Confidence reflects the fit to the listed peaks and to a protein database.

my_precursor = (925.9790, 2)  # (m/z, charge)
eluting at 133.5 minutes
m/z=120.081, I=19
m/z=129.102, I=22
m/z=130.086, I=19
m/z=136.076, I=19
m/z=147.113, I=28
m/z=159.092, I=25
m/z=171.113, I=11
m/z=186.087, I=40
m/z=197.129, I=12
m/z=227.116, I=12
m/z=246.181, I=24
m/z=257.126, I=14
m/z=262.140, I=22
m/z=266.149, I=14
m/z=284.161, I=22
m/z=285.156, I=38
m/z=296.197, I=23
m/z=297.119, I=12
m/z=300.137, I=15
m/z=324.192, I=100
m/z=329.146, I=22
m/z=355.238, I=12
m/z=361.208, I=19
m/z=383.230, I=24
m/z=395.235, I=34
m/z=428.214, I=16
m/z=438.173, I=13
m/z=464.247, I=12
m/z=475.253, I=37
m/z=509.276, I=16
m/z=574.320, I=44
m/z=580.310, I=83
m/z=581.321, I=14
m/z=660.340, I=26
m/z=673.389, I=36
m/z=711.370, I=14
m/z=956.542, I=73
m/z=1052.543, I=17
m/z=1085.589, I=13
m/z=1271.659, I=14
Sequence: [-17.0265]-QIVANAGEEPSVVVNDVK
Match confidence: very strong
Calculated mass: 1849.9422 Da
Matched intensity: 74%
Organism: Proteus mirabilis
Observed mass: 1849.943 Da
Interpreted peaks: 324.192 b3, 580.310 b6, 956.542 y9, 574.320 y5, 186.087 AN internal, 285.156 VAN internal, 475.253 y4, 673.389 y6, 147.113 y1, 246.181 y2, 383.230 PSVV internal, 296.197 a3, 329.146 VND internal, 284.161 PSV internal, 129.102 y1-H2O, 361.208 y3, 130.086 y1-NH3, 428.214 VVND internal, 509.276 b5, 1271.659 y12, 266.149 PSV-H2O internal, 257.126 ANA internal, 1085.589 y10, 197.129 a2, 171.113 VA internal

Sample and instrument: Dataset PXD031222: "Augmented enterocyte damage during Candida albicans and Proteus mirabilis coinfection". Species in the dataset: Candida albicans and Proteus mirabilis HI4320. Cleaved with trypsin. Instrument of acquisition: Q Exactive HF.